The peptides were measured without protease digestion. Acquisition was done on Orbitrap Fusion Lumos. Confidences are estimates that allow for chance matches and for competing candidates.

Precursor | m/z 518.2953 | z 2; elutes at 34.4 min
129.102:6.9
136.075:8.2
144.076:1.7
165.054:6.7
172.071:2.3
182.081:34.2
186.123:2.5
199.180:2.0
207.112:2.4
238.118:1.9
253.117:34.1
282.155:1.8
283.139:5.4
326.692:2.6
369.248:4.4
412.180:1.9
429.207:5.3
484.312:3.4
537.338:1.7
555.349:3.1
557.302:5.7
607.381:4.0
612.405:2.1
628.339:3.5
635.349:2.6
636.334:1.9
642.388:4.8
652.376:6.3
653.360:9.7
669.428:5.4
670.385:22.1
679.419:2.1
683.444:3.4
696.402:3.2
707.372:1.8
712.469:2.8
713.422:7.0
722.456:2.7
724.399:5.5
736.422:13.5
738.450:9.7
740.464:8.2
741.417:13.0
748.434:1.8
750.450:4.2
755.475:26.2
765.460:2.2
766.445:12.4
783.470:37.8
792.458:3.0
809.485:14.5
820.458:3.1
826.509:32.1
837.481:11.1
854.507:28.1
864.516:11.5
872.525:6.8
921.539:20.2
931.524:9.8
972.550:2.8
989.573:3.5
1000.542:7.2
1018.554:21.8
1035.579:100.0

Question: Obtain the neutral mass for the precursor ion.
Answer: 1034.576 Da, i.e. (m/z − 1.00728) × 2.

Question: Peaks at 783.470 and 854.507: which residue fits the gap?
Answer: The difference is 71.037, which corresponds to alanine (A), residue mass 71.037.

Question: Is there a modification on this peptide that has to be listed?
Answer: None to report.

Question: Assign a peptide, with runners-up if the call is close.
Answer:
#1 NGKEKLIAY - 0.99

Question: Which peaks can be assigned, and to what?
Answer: 1035.58: precursor, 783.47: b7, 182.08: y1, 253.12: y2, 826.51: a8, 854.51: b8, 755.48: a7, 670.39: b6, 921.54: y8, 736.42: y6, 766.45: b7-NH3, 864.52: y7, 837.48: b8-NH3, 653.36: b6-NH3, 136.08: immonium Y, 652.38: b6-H2O, 557.30: b5, 283.14: b3-NH3, 429.21: b4, 642.39: a6, 607.38: y5, 484.31: int. EKLI, 326.69: b6-H2O^2, 186.12: int. GK, 172.07: b2, 765.46: b7-H2O, 412.18: b4-NH3, 282.16: b3-H2O, 144.08: a2

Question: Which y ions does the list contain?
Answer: y1, y2, y5, y6, y7 and y8.